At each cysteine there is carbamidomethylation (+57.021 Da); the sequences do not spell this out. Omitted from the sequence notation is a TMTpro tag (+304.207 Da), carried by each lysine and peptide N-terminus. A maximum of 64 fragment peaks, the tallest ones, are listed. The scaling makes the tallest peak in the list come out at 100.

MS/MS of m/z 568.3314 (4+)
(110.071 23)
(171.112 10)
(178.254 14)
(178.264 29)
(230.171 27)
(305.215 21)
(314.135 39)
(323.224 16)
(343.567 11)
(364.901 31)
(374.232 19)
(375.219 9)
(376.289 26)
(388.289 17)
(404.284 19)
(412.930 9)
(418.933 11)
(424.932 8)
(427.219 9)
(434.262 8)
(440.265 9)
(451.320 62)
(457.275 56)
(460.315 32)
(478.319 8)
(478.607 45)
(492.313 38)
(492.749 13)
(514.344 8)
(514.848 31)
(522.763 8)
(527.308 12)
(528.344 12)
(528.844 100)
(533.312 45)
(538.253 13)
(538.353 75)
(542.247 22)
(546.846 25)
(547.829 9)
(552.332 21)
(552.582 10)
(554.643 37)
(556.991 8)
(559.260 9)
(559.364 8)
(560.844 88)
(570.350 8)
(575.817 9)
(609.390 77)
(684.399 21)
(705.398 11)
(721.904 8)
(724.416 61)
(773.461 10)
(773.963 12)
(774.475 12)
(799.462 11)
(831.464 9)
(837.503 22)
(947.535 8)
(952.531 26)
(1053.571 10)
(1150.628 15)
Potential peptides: {"VM(ox)KHPTDLDASK": 0.99}
Theoretical neutral mass: 2269.2922 Da
Mass error: +1.9 ppm
Bonds covered: 10 of 11
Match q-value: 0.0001
From protein: Creatine kinase S-type, mitochondrial (Ckmt2, Q6P8J7)
Protein's organism: Mus musculus
Residues the ladder does not order: M2-K3
Ion assignments:
110.071	imm(H)
305.215	whole tag
314.135	int. PTD
374.232	b4+++
376.289	a1
404.284	b1
427.219	int. PTDL
440.265	b6+++
451.320	y1
478.607	b7+++
492.313	b3++
533.312	b2-H2O
538.353	y2
542.247	int. PTDLD
552.332	b4-NH3++
554.643	b9+++
560.844	b4++
575.817	y8++
609.390	y3
724.416	y4
831.464	b9++
837.503	y5
952.531	y6
1053.571	y7
1150.628	y8

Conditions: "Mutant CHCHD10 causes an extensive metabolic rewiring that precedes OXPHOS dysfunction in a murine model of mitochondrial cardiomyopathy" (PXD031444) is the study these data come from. Organism(s): Mus musculus. Sample details: material: heart. Digestion was done with trypsin. Run on Orbitrap Fusion Lumos, fragmented with HCD.